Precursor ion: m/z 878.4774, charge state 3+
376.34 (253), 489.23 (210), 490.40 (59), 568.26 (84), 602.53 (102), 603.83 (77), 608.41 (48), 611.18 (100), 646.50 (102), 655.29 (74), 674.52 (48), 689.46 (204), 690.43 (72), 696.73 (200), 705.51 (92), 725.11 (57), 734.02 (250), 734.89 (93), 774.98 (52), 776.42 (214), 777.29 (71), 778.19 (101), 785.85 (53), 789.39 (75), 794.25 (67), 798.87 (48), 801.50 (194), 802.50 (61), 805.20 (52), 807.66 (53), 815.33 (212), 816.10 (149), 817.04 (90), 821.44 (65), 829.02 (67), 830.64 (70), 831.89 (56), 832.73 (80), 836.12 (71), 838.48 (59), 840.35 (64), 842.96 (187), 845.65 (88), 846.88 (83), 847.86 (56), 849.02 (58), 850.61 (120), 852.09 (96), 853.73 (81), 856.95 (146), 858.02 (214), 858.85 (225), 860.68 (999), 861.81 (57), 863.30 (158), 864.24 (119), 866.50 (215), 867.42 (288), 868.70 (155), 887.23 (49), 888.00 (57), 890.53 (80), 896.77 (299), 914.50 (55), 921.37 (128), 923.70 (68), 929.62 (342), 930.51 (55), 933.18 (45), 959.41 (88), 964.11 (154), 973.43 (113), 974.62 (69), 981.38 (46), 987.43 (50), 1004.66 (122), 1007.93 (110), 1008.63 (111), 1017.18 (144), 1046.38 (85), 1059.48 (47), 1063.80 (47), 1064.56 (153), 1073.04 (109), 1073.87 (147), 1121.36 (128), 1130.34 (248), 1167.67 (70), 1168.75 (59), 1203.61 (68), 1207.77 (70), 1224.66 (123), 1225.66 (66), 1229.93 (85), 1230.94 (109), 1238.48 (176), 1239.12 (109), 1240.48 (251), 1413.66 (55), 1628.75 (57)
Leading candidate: (tmt)-AK(tmt)SQTC(cam)SSTGYNNSSILK(tmt) [confident]
Modified residues: a TMT 6/10/11-plex tag on the N-terminus, a TMT 6/10/11-plex tag on K2, carbamidomethylation on C6 and a TMT 6/10/11-plex tag on K18
Theoretical neutral mass: 2632.4099 Da
Precursor mass error: +0.2 ppm
Cleavages seen: 10 of 17
Protein match: Protein SBE22 (SBE22, P38814)
Stretches of unproven order: A1-T5, C6-T9
Labelled peaks:
y1	376.34
y2	489.23
y2 iso1	490.40
y3	602.53
y4	689.46
y4 iso1	690.43
b9++	705.51
b10++	734.02
y5	776.42
y5 iso1	777.29
b11++	815.33
y13++	830.64
y6	890.53
b13++	929.62
b14-H2O++	964.11
b14++	973.43
y7	1004.66
b16++	1073.04
y8	1167.67
y8 iso1	1168.75
b7-H2O	1203.61
y9	1224.66
y9 iso1	1225.66

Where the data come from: Sample origin: Saccharomyces cerevisiae. Yeast proteome changes during the heat shock response were quantified with TMT 2-plex labelling to assess the precision of peptide-level quantitation using multinotch MS3. Each labelled mix combines two conditions, was fractionated by basic-pH reversed-phase chromatography, and was analysed as a series of fractions; three such experiments were run. Sample conditions: run type: fraction series; method: TMT 2-plex, multinotch SPS-MS3, Orbitrap Fusion; fraction: super-fraction 12. Fragments were measured at unit resolution, so match them within 0.5 m/z.